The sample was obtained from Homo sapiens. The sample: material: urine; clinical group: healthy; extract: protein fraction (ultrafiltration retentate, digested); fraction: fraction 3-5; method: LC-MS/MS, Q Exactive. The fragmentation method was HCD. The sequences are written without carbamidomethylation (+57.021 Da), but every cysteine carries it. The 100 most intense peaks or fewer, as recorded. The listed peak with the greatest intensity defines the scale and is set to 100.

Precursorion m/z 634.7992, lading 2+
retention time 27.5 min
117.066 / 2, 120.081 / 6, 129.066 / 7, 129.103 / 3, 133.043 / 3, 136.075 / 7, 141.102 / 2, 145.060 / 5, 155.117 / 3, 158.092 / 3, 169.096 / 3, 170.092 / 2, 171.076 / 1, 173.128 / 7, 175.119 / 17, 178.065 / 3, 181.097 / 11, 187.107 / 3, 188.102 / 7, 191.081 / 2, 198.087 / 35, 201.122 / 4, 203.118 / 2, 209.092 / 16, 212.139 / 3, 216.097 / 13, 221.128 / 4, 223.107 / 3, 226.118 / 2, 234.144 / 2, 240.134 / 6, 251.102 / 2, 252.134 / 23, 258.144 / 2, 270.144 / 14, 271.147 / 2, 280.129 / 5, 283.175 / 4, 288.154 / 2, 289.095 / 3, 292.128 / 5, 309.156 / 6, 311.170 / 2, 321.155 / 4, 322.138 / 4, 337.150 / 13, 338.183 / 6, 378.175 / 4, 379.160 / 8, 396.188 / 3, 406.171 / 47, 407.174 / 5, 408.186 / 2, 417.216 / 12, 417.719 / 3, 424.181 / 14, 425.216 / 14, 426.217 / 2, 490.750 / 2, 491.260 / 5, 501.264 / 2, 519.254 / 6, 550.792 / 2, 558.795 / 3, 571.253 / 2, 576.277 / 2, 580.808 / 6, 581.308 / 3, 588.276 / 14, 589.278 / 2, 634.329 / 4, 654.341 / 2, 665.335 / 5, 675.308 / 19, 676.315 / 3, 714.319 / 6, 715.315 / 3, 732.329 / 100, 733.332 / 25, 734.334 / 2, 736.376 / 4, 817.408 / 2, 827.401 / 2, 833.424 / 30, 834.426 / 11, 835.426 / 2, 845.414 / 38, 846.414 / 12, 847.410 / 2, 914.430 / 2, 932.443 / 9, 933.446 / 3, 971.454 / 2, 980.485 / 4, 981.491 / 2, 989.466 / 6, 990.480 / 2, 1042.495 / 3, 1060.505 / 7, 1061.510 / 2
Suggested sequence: [-17.0265]-QPAGSLGSYSYR
Reliability: 99%
Modifications: cyclisation to pyroglutamate on the N-terminus; Elemental formula: C56H81N15O19; Matched intensity: 74%; Cleavages seen: 10 of 11
What each peak is: y1 = 175.119; y2 = 338.183; y3 = 425.216; y4 = 588.276; y5 = 675.308; y6 = 732.329; y7 = 845.414; y8 = 932.443; y9 = 989.466; y10 = 1060.505; b2 = 209.092; b3 = 280.129; b4 = 337.150; b5 = 424.181; y1-NH3 = 158.092; y2-NH3 = 321.155; y3-NH3 = 408.186; y4-NH3 = 571.253; y6-H2O = 714.319; y7-H2O = 827.401; y8-H2O = 914.430; y9-H2O = 971.454; y10-H2O = 1042.495; b2-H2O = 191.081; b5-H2O = 406.171; b6-H2O = 519.254; b7-H2O = 576.277; a2 = 181.097; a3 = 252.134; a4 = 309.156; a5 = 396.188; internal GS-CO = 117.066; internal AG = 129.066; internal PA-CO = 141.102; internal GS = 145.060; internal PA = 169.096; internal SL-CO = 173.128; internal AGS-H2O = 198.087; internal SL = 201.122; internal AGS = 216.097; internal SY-CO = 223.107; internal PAG = 226.118; internal GSL-H2O = 240.134; internal SY = 251.102; internal GSL = 258.144; imm. Y = 136.075; b5-H2O iso1 = 407.174; y3 iso1 = 426.217; y4 iso1 = 589.278; y5 iso1 = 676.315; y6 iso1 = 733.332; y6 iso2 = 734.334; y7 iso1 = 846.414; y7 iso2 = 847.410; y8 iso1 = 933.446; y10 iso1 = 1061.510